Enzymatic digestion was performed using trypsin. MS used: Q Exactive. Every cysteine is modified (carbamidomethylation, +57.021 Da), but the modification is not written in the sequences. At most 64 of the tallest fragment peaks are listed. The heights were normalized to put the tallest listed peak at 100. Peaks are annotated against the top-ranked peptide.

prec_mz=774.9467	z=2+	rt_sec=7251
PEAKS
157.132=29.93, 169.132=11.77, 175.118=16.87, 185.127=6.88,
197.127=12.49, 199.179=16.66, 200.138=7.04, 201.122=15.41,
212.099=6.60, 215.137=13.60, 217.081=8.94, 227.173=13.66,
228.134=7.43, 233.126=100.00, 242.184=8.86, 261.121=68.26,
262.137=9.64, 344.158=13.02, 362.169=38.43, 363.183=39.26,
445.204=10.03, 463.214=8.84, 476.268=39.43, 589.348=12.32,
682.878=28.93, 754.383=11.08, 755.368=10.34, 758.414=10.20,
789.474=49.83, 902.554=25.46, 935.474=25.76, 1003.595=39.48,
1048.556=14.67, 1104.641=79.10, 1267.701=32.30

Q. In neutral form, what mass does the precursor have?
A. Subtract 1.00728 from the m/z and multiply the result by 2: 1547.879 Da.

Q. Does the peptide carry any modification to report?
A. No.

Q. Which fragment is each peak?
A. 233.13 is internal PY-CO; 1104.64 is y10; 261.12 is internal PY; 789.47 is y7; 1003.60 is y9; 476.27 is y4; 363.18 is y3; 362.17 is internal PYT; 1267.70 is y11; 157.13 is a2; 682.88 is y12++; 902.55 is y8; 199.18 is internal LI-CO; 201.12 is internal IS; 227.17 is internal LI; 215.14 is internal TI; 344.16 is internal PYT-H2O; 197.13 is internal TI-H2O; 589.35 is y5; 262.14 is y2; 217.08 is internal TD; 463.21 is internal PYTT; 185.13 is b2

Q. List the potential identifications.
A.
1. LAPYTTISLILTDK (secure)